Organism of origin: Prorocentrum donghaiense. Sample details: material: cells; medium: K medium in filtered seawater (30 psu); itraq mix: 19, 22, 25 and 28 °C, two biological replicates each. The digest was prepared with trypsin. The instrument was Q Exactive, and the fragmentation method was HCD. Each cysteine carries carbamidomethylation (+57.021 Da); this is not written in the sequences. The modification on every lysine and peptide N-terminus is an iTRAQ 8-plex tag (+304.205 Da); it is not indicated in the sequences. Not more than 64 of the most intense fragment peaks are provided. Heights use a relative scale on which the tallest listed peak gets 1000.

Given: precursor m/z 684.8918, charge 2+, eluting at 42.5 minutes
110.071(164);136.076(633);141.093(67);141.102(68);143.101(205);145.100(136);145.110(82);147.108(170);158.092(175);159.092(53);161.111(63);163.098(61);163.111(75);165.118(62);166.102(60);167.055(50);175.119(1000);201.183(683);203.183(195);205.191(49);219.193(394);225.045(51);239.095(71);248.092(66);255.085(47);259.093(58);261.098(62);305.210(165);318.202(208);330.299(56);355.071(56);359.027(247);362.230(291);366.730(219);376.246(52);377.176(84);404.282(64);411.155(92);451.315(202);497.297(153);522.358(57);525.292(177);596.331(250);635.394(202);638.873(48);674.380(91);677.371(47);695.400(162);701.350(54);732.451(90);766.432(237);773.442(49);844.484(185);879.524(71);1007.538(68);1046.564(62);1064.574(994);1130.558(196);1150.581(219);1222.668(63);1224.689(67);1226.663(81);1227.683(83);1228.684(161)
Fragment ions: 136.08 (imm Y), 158.09 (y1-17), 175.12 (y1), 305.21 (tag ion), 362.23 (b1), 377.18 (y3), 497.30 (a2), 525.29 (b2), 596.33 (b3), 674.38 (y6), 695.40 (b4), 766.43 (b5), 773.44 (y7), 844.48 (y8), 879.52 (b6), 1007.54 (y9)
Interpretation: GYAVALISDR (99%)
Formula: C54[13C]7H101N16[15N]O18; Precursor error: -1.8 ppm; Intensity explained: 36%; Backbone bonds with an ion: 8 of 9; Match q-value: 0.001; Neutral mass: 1367.769 Da; Residues the ladder does not order: S8-D9